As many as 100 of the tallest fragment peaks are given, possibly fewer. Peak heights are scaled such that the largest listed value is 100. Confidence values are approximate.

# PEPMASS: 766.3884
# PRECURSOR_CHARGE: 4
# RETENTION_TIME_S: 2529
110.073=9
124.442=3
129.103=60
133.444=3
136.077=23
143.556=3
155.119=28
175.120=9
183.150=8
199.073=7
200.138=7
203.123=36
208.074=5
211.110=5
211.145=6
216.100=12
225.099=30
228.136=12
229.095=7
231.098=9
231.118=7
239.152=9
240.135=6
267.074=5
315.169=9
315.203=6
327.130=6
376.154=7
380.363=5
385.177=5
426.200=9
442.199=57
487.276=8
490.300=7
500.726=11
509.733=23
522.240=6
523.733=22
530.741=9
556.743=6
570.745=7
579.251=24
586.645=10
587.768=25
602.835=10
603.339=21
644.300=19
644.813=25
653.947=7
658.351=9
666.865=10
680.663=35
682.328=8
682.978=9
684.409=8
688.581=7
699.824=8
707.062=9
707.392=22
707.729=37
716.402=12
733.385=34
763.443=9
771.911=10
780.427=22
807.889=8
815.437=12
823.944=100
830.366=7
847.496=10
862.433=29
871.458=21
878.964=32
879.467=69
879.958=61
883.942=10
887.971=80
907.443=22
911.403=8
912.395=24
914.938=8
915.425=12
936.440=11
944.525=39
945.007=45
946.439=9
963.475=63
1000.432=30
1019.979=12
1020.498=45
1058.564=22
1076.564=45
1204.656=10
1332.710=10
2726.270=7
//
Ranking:
#1 VMKQSEENNNLQSQVQKLTEENTTLR at M+1 - probable
Molecular formula: C125H213N39O48S
Calculated mass: 3060.5146 Da
Bonds covered: 17 of 25
Organism: Homo sapiens
Observed mass: 3061.524 Da (M+1 peak)
Residues whose order the peaks leave open: V1-M2, K3-Q4, S5-N8, E21-N22, T23-L25
Peak assignments: y1 175.120 | internal NL-CO 200.138 | a2 203.123 | internal QS 216.100 | internal NL 228.136 | internal NN 229.095 | internal TE 231.098 | b2 231.118 | internal SQV 315.169 | b4 487.276 | y4 490.300 | b9-NH3++ 522.240 | b9++ 530.741 | b10-NH3++ 579.251 | b10++ 587.768 | y10++ 602.835 | y10++ M+1 603.339 | b11++ 644.300 | y11-NH3++ 658.351 | y11++ 666.865 | b12-NH3++ 699.824 | y12-H2O++ 707.392 | y12++ 716.402 | y6 733.385 | y13-NH3++ 771.911 | y13++ 780.427 | y14-NH3++ 815.437 | y14++ 823.944 | y7 862.433 | y15-H2O++ 878.964 | y15-NH3++ 879.467 | y15++ 887.971 | y16++ 944.525 | b8 946.439 | y8 963.475 | y18++ 1058.564 | y9 1076.564 | y10 1204.656 | y11 1332.710

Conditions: Source species: Homo sapiens. Digested with trypsin. Fragmentation was done with HCD.